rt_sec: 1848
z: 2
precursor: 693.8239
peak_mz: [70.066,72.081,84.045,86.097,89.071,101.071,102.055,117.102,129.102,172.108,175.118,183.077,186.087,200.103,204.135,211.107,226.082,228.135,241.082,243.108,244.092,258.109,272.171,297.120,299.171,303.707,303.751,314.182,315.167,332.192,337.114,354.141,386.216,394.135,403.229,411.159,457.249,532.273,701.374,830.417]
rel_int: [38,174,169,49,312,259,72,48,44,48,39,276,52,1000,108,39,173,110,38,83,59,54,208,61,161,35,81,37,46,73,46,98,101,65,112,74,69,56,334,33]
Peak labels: 70.07 immonium P; 84.05 immonium E-18; 101.07 immonium Q; 102.06 a1; 175.12 y1; 226.08 b2-18; 244.09 b2; 272.17 y2; 354.14 b3-18; 386.22 y3; 411.16 b4-18; 457.25 y4; 701.37 y6; 830.42 y7
What it could be: {"ENQGQEPFANPR": "99%"}
Mods: none | Molecular formula: C58H87N19O21 | Calculated monoisotopic mass: 1385.6324 Da | Precursor error: +0.6 ppm | Share of listed intensity explained: 35% | Bonds covered: 7 of 11 | Protein match: DNA ligase (ligA, A0ABM9MZ02) | Residues: 196-207 | Protein's organism: Fructobacillus tropaeoli | Observed mass: 1385.633 Da | Residues whose order the peaks leave open: E1-N2, Q3-Q5, P7-F8

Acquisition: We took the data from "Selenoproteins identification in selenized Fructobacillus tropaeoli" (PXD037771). In terms of species, the sample is from Fructobacillus tropaeoli. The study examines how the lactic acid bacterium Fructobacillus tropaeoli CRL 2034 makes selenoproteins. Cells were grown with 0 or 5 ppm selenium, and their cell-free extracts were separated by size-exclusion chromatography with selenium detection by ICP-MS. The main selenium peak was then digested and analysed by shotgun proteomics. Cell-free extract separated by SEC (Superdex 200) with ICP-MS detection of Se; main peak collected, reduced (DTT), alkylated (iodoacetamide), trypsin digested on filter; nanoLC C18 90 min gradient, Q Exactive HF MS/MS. The proteins were cleaved with trypsin. The measurements used Q Exactive HF as the mass spectrometer and HCD for fragmentation.